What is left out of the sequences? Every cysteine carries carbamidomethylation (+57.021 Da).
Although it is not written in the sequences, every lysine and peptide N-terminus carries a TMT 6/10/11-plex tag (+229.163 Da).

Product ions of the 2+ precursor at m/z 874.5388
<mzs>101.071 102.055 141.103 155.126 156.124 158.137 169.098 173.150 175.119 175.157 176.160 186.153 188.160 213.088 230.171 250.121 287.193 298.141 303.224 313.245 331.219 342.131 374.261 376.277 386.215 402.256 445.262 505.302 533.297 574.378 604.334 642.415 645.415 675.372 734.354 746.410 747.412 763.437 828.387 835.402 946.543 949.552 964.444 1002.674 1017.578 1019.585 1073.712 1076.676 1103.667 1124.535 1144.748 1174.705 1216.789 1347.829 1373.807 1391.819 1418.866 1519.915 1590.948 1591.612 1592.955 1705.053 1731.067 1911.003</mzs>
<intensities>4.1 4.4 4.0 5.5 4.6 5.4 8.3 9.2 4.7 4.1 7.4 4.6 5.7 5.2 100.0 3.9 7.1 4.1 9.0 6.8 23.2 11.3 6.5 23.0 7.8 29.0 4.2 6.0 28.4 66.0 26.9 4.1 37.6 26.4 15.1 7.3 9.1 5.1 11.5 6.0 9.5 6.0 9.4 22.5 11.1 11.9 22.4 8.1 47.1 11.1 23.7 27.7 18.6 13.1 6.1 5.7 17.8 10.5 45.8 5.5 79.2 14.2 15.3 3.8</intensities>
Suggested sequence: TAMAAAKAPTK, 99%
Chemical formula: C69[13C]12H141N16[15N]3O20S
Bonds covered: 9 of 10
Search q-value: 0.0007
Measured neutral mass: 1747.063 Da
Stretches of unproven order: P9-T10
Identified fragments:
  141.103 AP-28 internal
  169.098 AP internal
  230.171 intact tag
  303.224 a1
  331.219 b1
  374.261 a2
  376.277 y1
  402.256 b2
  505.302 a3
  533.297 b3
  574.378 y3
  604.334 b4
  645.415 y4
  675.372 b5
  746.410 b6
  1002.674 y5
  1073.712 y6
  1103.667 b7
  1144.748 y7
  1174.705 b8

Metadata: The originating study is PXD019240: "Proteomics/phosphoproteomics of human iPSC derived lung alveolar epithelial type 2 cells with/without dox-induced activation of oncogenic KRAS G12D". Sampled organism(s): Homo sapiens. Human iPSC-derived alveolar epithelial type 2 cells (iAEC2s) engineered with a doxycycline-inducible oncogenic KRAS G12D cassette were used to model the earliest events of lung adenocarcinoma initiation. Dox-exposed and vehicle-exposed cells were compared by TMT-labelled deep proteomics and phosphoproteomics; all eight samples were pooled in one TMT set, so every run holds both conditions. Experimental condition: strain: iPSC line with NKX2-1 GFP and SFTPC tdTomato reporters; material: iPSC-derived alveolar epithelial type 2 cells; genotype: doxycycline-inducible KRAS G12D in AAVS1; extract: whole proteome; tmt mix: doxycycline vs vehicle. The protein sample was treated with trypsin for digestion. Spectra were acquired on Q Exactive HF-X. Processing: isotope clusters collapsed and converted to charge 1; other peaks left as measured.